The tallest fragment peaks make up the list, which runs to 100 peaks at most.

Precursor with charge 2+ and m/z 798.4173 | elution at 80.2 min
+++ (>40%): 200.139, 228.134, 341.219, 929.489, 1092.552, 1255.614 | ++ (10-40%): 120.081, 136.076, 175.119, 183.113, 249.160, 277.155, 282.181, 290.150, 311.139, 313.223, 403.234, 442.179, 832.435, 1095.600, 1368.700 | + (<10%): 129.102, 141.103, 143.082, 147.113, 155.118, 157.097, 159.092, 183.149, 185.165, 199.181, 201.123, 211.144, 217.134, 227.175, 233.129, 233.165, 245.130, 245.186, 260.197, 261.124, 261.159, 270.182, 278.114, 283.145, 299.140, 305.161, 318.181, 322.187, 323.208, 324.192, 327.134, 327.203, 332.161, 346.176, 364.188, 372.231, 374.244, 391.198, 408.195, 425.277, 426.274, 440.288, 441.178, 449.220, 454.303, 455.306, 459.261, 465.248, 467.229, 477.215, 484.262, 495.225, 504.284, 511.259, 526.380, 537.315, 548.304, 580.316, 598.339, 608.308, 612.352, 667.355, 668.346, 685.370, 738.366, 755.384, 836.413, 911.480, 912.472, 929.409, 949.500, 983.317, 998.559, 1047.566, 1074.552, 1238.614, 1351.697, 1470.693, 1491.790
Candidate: NLLYYPFSYLFR
Confidence: 99%
PTMs: none; Calculated mass: 1594.8184 Da; Mass error: +1.0 ppm; Share of listed intensity explained: 68%; Bonds covered: 9 of 11; Source protein: Cytosolic purine 5'-nucleotidase (NT5C2, P49902); Residues: 467-478; Protein's organism: Homo sapiens; Neutral mass: 1594.820 Da
Peak assignments: 929.49 y7 | 200.14 a2 | 341.22 b3 | 228.13 b2 | 1255.61 y9 | 1092.55 y8 | 1368.70 y10 | 175.12 y1 | 136.08 imm(Y) | 277.16 LY internal | 249.16 LY-CO internal | 120.08 imm(F) | 313.22 a3 | 832.44 y6 | 324.19 b3-NH3 | 323.21 b3-H2O | 685.37 y5 | 495.23 YPFS internal | 608.31 PFSYL internal | 261.16 LF internal | 227.18 LL internal | 346.18 SYL-H2O internal | 299.14 YY-CO internal | 199.18 LL-CO internal | 305.16 y2-NH3 | 332.16 PFS internal | 322.19 y2 | 245.13 PF internal | 408.20 YPF internal | 261.12 YP internal | 504.28 b4 | 217.13 PF-CO internal | 233.17 LF-CO internal | 598.34 y4 | 327.13 YY internal | 465.25 y7++ | 511.26 FSYL internal | 364.19 SYL internal | 233.13 YP-CO internal | 668.35 y5-NH3

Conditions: Sample from Homo sapiens. Experimental condition: clinical group: histologically normal; time: adult; material: monocytes; extract: basic reversed-phase peptide fractionation; method: basic reversed-phase fractionation, LTQ Orbitrap Elite; fraction: 07. Fragmentation: HCD.